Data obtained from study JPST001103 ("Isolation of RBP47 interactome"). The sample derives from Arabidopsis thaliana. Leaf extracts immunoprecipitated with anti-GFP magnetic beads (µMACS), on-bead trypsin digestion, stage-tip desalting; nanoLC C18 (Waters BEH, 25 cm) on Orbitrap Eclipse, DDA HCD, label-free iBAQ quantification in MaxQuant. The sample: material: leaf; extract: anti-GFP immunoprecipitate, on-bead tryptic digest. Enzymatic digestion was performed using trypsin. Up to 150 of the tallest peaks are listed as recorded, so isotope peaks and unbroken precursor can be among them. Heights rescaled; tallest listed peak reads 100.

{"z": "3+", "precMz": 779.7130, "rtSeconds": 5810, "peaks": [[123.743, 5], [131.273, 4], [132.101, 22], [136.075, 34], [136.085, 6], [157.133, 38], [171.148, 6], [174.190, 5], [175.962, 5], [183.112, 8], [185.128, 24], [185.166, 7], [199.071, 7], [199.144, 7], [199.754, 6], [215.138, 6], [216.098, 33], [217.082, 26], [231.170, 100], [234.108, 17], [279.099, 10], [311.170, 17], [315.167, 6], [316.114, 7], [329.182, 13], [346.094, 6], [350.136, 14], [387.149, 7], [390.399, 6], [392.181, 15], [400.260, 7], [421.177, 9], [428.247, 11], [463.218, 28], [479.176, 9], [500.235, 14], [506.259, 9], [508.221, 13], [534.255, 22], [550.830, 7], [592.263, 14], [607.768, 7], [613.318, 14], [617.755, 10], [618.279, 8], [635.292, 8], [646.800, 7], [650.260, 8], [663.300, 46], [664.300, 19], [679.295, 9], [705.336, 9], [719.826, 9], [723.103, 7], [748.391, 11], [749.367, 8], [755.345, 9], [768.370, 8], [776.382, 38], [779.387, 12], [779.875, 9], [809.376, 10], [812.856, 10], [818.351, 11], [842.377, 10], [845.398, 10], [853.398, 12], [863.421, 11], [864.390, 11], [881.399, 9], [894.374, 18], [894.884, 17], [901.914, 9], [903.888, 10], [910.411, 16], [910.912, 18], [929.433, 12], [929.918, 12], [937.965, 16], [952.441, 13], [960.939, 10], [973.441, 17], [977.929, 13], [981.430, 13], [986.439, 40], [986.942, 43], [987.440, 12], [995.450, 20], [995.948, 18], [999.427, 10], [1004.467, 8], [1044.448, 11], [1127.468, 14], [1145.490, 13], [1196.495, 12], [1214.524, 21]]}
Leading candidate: ALYDAELSQM(ox)QTHISDTSVVL (secure)
Modifications: oxidation on M10
Error: -1.5 ppm
Bond coverage: 12 of 20
Measured neutral mass: 2336.117 Da
Peptide ends: one end was not made by the enzyme
Stretches of unproven order: A1-L2, Y3-D4, Q9-I14, S15-D16
Assignments: y1 (132.101); imm. Y (136.075); a2 (157.133); b2 (185.128); y2 (231.170); int(LSQ-H2O) (311.170); int(DAE) (316.114); int(LSQ) (329.182); int(YDA) (350.136); int(LYD) (392.181); b4 (463.218); int(YDAE) (479.176); a5 (506.259); b5 (534.255); b6 (663.300); b6 M+1 (664.300); a7 (748.391); b7 (776.382); b14 2+ (809.376); b8-H2O (845.398); b8 (863.421); b16 2+ (910.411); b16 2+ M+1 (910.912); y17-NH3 2+ (929.433); y17 2+ (937.965); b17 2+ (960.939); b18-H2O 2+ (995.450); b18-H2O 2+ M+1 (995.948); b18 2+ (1004.467)